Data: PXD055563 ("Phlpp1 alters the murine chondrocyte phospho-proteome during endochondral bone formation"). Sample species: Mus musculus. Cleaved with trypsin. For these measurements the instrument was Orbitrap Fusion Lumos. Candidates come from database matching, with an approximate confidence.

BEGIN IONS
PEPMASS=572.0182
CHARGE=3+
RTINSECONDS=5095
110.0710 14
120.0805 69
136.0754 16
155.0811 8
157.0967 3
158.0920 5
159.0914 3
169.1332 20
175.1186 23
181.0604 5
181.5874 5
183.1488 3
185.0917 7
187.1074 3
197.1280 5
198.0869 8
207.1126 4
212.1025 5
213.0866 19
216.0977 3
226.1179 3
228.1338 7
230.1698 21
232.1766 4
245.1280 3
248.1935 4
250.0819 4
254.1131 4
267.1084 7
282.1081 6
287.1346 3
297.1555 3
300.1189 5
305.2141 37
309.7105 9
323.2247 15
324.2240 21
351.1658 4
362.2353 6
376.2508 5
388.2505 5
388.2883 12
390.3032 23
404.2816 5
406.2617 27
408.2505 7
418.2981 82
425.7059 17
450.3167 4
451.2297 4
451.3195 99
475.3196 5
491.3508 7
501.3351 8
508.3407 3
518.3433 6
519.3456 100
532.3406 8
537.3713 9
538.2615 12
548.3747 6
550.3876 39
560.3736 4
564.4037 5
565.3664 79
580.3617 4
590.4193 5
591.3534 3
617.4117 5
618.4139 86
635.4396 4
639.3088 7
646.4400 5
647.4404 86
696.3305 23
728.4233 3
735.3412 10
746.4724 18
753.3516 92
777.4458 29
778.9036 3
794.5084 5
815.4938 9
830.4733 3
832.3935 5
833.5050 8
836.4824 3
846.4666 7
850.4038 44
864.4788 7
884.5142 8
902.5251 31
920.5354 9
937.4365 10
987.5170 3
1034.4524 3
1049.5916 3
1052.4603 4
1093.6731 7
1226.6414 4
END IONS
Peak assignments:
451.3195 y1
550.3876 y2
647.4404 y3
324.2240 y3(2+)
794.5084 y4
406.2617 b1
519.3456 b2
618.4139 b3
746.4724 b4
833.5050 b5
920.5354 b6
501.3351 b2-H2O
815.4938 b5-H2O
902.5251 b6-H2O
1049.5916 b7-H2O
491.3508 a2
590.4193 a3
169.1332 PV-CO internal
197.1280 PV internal
198.0869 QS-H2O internal
216.0977 QS internal
228.1338 VQ internal
245.1280 FP internal
120.0805 immonium F
305.2141 cleaved tag
Ranked matches: {"[TMTpro]-TIVQSSFPVK[TMTpro]": "high, 99%"}
Modified residues: a TMTpro tag on the N-terminus and a TMTpro tag on K10
Formula: C67[13C]14H134N14[15N]4O21
Share of listed intensity explained: 47%
Backbone bonds with an ion: 9 of 9
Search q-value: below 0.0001
Protein: Integrator complex subunit 8 (Ints8, Q80V86)
Protein positions: 153-162
Taxon: Mus musculus
Measured neutral mass: 1713.033 Da
Order not fixed by the main ion series: none